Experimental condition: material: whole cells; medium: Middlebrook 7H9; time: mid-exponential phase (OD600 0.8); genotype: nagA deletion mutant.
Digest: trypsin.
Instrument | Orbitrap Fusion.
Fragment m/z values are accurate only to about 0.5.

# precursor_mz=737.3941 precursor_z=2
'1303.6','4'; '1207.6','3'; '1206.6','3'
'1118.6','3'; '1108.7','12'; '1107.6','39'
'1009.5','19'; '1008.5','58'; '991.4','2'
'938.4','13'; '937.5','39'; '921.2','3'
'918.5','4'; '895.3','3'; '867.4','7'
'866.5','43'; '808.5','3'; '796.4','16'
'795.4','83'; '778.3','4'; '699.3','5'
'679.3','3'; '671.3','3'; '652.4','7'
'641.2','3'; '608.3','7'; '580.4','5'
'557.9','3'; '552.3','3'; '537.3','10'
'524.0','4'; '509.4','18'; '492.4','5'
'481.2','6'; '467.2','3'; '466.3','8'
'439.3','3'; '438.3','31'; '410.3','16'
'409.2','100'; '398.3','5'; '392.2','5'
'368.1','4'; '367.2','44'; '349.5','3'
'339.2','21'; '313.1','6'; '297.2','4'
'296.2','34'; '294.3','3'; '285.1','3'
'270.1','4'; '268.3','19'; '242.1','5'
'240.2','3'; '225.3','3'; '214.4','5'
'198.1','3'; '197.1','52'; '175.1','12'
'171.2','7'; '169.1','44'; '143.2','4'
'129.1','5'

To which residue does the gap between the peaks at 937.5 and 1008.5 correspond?
They sit 71.0 apart, and that matches alanine (A) (residue mass 71.0).

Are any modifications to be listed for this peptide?
The answer is no.

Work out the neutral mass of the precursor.
Neutral mass: 1472.774 Da; formula: (m/z − 1.00728) × 2.

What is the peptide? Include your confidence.
#1 VAPVVAAAPSSDPHR, probability 99%

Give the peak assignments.
175.1 [y1] | 409.2 [y3] | 795.4 [y7] | 398.3 [y7(2+)] | 866.5 [y8] | 937.5 [y9] | 1008.5 [y10] | 1107.6 [y11] | 1206.6 [y12] | 1303.6 [y13] | 652.4 [y13(2+)] | 171.2 [b2] | 268.3 [b3] | 367.2 [b4] | 466.3 [b5] | 537.3 [b6] | 608.3 [b7] | 679.3 [b8] | 294.3 [y2-H2O] | 392.2 [y3-NH3] | 778.3 [y7-NH3] | 991.4 [y10-NH3] | 143.2 [a2] | 240.2 [a3] | 339.2 [a4] | 438.3 [a5] | 509.4 [a6] | 580.4 [a7] | 368.1 [b4 isotope] | 410.3 [y3 isotope] | 467.2 [b5 isotope] | 796.4 [y7 isotope] | 867.4 [y8 isotope] | 938.4 [y9 isotope] | 1009.5 [y10 isotope] | 1108.7 [y11 isotope] | 1207.6 [y12 isotope]

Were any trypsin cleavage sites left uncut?
It has none.